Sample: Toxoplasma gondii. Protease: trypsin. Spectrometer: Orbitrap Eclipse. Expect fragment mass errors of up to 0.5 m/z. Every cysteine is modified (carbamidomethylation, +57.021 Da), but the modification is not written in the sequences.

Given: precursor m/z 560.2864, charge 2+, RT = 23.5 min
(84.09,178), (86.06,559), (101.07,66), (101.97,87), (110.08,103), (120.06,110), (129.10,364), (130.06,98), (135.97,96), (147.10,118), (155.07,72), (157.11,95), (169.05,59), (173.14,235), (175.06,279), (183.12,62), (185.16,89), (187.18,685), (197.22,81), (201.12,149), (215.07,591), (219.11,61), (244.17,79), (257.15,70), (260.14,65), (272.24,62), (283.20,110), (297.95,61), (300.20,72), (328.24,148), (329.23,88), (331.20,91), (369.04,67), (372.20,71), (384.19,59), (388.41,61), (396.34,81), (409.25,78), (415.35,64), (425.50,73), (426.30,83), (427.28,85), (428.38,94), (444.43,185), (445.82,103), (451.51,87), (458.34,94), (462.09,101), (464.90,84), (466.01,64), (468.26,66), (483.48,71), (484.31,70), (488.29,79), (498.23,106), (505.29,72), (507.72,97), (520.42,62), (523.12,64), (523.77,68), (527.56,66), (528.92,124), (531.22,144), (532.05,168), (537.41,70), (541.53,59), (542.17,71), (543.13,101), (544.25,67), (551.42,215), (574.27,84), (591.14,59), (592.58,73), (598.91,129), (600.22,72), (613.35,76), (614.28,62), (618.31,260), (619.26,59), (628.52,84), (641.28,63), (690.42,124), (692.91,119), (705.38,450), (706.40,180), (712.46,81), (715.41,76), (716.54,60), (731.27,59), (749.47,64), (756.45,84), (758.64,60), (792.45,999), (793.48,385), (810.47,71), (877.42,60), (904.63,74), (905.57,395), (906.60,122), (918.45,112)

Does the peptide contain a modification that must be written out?
No modification to report.

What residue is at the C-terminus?
R, arginine.

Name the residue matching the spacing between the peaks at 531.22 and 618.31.
The match is serine (S): gap 87.09, residue mass 87.03.

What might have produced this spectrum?
DVLSSSSPATR (0.99)

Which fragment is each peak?
86.06 [imm. L/I]; 157.11 [y1-H2O]; 175.06 [y1]; 187.18 [a2]; 197.22 [b2-H2O]; 215.07 [b2]; 300.20 [a3]; 328.24 [b3]; 415.35 [b4]; 426.30 [y4-H2O]; 427.28 [y4-NH3]; 444.43 [y4]; 531.22 [y5]; 551.42 [p-H2O++]; 618.31 [y6]; 619.26 [y6 isotope]; 705.38 [y7]; 706.40 [y7 isotope]; 792.45 [y8]; 793.48 [y8 isotope]; 905.57 [y9]; 906.60 [y9 isotope]

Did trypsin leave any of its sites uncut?
No.

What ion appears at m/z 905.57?
The ion at m/z 905.57 is y9, corresponding to the last 9 residues (LSSSSPATR), charge 1+.

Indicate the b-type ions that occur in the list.
b2, b3 and b4.